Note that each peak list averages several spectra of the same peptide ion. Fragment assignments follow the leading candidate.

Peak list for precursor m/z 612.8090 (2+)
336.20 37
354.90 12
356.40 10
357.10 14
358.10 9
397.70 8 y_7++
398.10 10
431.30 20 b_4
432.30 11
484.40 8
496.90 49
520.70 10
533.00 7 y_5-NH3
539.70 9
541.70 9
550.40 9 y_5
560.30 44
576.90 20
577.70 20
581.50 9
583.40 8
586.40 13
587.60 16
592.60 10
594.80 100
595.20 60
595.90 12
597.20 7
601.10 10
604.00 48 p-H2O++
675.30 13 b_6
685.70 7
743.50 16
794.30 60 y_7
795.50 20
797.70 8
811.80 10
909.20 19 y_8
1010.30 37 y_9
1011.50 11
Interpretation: ITTDPFSSQTK (0.90)
Mods: none; Molecular formula: C53H85N13O20; Theoretical neutral mass: 1223.6034 Da; Species: Schizosaccharomyces pombe

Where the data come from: The biological material was derived from Schizosaccharomyces pombe. The experiment used CID for fragmentation. Fragment m/z values are accurate only to about 0.5.